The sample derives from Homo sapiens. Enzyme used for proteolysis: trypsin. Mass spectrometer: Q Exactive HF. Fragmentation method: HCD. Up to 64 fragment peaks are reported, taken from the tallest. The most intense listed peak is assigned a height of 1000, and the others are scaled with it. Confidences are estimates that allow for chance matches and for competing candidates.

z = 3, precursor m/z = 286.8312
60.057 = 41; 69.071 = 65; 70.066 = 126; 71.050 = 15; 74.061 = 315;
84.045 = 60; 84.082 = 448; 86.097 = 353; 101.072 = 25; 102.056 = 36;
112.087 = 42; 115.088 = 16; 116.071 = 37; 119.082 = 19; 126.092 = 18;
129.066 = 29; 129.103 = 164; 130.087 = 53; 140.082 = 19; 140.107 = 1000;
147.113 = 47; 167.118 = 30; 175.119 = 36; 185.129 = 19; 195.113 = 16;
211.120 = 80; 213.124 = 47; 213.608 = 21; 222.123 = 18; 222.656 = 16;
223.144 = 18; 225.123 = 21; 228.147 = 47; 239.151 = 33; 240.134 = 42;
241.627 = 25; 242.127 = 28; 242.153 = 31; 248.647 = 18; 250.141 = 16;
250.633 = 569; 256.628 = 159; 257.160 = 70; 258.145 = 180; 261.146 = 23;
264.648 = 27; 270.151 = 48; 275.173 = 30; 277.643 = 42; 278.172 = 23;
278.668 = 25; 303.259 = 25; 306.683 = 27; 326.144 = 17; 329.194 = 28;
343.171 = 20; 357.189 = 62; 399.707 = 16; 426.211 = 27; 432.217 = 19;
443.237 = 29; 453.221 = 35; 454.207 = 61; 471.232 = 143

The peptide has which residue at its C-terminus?
Lysine, K.

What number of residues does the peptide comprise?
Length: 7 residues.

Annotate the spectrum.
74.06,y1++
84.05,immonium E-H2O
84.08,immonium K-NH3
86.10,immonium L/I
101.07,immonium Q
102.06,immonium E
112.09,immonium R-NH3
129.10,y1-H2O+
130.09,y1-NH3+
147.11,y1+
211.12,b2-NH3+
228.15,b2+
257.16,y2-H2O+
258.15,y2-NH3+
275.17,y2+
329.19,a3+
357.19,b3+
443.24,a4+
453.22,b4-H2O+
454.21,b4-NH3+
471.23,b4+

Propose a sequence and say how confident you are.
* ARENIQK (confidence 98%)

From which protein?
Elongation factor 1-delta (EEF1D, P29692), residues 53 to 59.

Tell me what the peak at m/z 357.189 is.
Peak at m/z 357.189, assigned b3+: the first 3 residues (ARE), charge 1+.